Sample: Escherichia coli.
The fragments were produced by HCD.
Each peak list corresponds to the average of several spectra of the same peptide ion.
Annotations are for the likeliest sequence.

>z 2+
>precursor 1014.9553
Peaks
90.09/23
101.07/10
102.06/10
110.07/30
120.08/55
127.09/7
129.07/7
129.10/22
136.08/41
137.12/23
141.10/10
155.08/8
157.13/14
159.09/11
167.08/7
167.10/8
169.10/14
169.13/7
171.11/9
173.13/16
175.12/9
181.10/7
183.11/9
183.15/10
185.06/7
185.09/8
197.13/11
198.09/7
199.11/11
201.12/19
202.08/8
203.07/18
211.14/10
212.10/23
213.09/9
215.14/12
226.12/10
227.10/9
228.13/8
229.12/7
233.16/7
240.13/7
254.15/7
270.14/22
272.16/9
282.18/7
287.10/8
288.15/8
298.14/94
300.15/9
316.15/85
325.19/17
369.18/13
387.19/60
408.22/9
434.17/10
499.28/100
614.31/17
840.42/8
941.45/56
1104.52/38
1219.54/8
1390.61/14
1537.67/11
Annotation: y1 175.12 | b2 203.07 | b3 316.15 | b4 387.19 | b2-H2O 185.06 | b3-H2O 298.14 | b4-H2O 369.18 | a3 288.15 | internal-SLA-H2O 254.15 | internal-SLA 272.16 | immonium E 102.06 | immonium F 120.08 | immonium Y 136.08
Plausible peptides:
#1 DSLAIF(deam)GN(deam)DYPTEDGTGVR (60%)